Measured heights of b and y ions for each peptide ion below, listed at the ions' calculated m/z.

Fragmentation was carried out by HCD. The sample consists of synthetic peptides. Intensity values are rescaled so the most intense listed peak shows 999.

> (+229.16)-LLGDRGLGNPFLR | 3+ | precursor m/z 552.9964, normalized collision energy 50
175.12=999 <y1>
218.14=70 <y3^2+>
266.67=20 <y4^2+>
288.20=150 <y2>
343.25=589 <b1>
392.75=80 <b5^2+>
421.26=50 <b6^2+>
435.27=120 <y3>
456.34=260 <b2>
477.80=40 <b7^2+>
506.31=210 <b8^2+>
513.36=150 <b3>
515.30=230 <y9^2+>
532.32=300 <y4>
563.33=500 <b9^2+>
611.86=30 <b10^2+>
628.39=350 <b4>
646.37=50 <y5>
685.39=10 <b11^2+>
703.39=190 <y6>
816.47=50 <y7>
873.49=160 <y8>
1011.61=20 <b8>
1125.66=40 <b9>

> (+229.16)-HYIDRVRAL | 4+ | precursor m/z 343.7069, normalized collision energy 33
132.10=70 <y1>
184.12=410 <b1^2+>
203.14=40 <y2>
265.65=30 <b2^2+>
305.51=20 <b5^3+>
307.71=330 <y5^2+>
359.24=70 <y3>
365.22=999 <y6^2+>
367.23=909 <b1>
379.71=30 <b4^2+>
421.76=739 <y7^2+>
457.76=20 <b5^2+>
458.31=110 <y4>
503.30=500 <y8^2+>
530.29=130 <b2>
758.40=10 <b4>

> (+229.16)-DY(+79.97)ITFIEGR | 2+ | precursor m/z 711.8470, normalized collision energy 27
175.12=300 <y1>
232.14=999 <y2>
345.20=260 <b1>
361.18=240 <y3>
474.27=170 <y4>
588.23=70 <b2>
621.34=100 <y5>
701.31=90 <b3>
722.38=80 <y6>
802.36=130 <b4>
949.43=240 <b5>
1062.51=230 <b6>
1078.50=90 <y8>
1191.55=390 <b7>
1248.58=90 <b8>